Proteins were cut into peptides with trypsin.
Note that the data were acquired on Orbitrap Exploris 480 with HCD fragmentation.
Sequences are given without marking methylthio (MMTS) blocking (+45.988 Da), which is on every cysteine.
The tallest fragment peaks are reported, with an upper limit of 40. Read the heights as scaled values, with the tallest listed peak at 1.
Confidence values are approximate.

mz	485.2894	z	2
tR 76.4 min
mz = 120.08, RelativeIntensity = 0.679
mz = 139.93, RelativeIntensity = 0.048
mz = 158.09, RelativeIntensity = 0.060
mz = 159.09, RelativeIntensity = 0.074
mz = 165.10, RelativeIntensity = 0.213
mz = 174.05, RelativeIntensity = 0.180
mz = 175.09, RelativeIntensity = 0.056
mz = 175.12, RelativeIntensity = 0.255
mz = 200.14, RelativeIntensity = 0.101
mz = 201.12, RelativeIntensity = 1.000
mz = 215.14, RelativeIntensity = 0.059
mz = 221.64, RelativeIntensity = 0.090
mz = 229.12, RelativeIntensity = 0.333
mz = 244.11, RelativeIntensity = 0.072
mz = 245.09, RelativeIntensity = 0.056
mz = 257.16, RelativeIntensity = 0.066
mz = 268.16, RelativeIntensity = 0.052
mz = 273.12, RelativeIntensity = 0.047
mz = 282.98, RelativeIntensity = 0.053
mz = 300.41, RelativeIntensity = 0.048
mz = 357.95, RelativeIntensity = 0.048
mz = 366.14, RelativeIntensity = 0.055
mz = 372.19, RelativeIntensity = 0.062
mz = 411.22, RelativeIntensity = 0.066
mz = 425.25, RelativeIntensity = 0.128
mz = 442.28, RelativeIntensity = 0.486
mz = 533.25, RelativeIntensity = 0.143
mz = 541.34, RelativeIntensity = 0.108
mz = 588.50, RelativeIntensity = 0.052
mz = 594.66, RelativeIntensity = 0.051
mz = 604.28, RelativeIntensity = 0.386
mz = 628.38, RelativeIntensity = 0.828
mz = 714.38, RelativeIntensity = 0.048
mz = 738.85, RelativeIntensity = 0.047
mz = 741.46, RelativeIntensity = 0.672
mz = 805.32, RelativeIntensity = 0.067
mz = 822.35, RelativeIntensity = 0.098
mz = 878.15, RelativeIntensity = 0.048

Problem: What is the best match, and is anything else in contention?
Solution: DIISVPAVR
How sure: very strong, 99%

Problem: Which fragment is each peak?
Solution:
mz,ion
175.12,y1
442.28,y4
221.64,y4++
541.34,y5
628.38,y6
741.46,y7
229.12,b2
158.09,y1-NH3
257.16,y2-NH3
425.25,y4-NH3
411.22,b4-H2O
201.12,a2
268.16,internal-VPA

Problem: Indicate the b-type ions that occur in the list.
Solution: b2.

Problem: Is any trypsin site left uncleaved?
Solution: No, none.